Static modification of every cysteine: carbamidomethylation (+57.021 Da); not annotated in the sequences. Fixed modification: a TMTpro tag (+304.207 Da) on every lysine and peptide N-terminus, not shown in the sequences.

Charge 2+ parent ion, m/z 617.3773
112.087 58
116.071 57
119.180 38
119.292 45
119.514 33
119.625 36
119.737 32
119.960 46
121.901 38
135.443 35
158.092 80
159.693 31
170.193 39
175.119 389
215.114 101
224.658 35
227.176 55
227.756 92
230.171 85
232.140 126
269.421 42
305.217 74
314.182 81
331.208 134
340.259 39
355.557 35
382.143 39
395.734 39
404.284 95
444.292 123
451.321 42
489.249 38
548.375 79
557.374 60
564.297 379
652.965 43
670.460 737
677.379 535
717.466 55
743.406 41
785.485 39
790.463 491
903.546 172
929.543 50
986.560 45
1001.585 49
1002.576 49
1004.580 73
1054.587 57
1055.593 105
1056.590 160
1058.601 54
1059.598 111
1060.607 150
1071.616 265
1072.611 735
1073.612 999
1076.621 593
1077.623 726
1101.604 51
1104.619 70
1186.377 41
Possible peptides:
1. GSDIIIVGR	99%
Chemical formula: C48[13C]7H97N13[15N]2O16 | Calculated mass: 1232.7413 Da | Mass error: -1.0 ppm | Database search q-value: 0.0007 | Protein: Uridine 5'-monophosphate synthase (UMPS, P11172) | Residues: 443-451 | Taxon: Homo sapiens | Measured neutral mass: 1232.740 Da | Residues the ladder does not order: G1-S2
Matched peaks: {"y6+": 670.460, "b4+": 677.379, "b5+": 790.463, "y1+": 175.119, "b3+": 564.297, "b6+": 903.546, "y3+": 331.208, "y2+": 232.140, "y4+": 444.292, "y2-NH3+": 215.114, "y3-NH3+": 314.182, "y1-NH3+": 158.092, "y5+": 557.374, "imm(R-NH3)": 112.087, "internal-III": 340.259, "y7+": 785.485}

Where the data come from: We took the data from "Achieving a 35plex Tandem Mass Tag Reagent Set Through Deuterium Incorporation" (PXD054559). Source organism: Homo sapiens. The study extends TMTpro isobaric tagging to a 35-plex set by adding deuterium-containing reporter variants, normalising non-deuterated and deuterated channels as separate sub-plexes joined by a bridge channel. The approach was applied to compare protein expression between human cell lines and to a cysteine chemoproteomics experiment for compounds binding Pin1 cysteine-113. Experimental condition: material: cells. Proteins were digested with trypsin. Fragmentation by HCD.